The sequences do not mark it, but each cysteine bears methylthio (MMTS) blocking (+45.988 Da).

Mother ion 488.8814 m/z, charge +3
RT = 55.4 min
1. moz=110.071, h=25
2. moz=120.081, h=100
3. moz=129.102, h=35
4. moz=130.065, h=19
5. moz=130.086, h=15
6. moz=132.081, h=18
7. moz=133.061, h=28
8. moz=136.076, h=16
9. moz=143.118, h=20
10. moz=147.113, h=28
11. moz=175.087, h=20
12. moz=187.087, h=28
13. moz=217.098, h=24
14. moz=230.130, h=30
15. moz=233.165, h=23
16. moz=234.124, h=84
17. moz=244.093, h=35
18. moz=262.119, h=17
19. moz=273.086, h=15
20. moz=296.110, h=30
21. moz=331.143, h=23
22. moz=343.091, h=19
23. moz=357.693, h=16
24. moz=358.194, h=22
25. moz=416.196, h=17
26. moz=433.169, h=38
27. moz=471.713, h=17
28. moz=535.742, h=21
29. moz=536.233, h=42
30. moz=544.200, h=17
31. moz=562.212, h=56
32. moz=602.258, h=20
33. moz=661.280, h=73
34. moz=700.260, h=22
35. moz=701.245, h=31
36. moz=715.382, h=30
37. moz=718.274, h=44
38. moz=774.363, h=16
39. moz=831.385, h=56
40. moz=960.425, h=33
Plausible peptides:
* NFDQEGLVEHCK	0.99
Elemental formula: C61H93N17O21S2 | Precursor error: +3.4 ppm | Bond coverage: 9 of 11 | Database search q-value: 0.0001 | Order taken from the database: N1-F2, D3-Q4
Peaks accounted for: y1 (147.113), y2 (296.110), y3 (433.169), y4 (562.212), y5 (661.280), y5(2+) (331.143), y6 (774.363), y7 (831.385), y7(2+) (416.196), y8 (960.425), y10(2+) (602.258), b2 (262.119), y1-18 (129.102), y1-17 (130.086), y4-18 (544.200), y8-18(2+) (471.713), y9-18(2+) (535.742), y9-17(2+) (536.233), a2 (234.124), DQ internal (244.093), H immonium (110.071), F immonium (120.081)

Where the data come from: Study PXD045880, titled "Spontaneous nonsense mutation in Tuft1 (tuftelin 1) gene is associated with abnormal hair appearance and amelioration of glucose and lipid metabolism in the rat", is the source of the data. Derived from Rattus norvegicus. Sample conditions: strain: BXH6 recombinant inbred; material: liver; genotype: wild type. Digest: trypsin. Fragmentation: HCD; instrument: Orbitrap Exploris 480.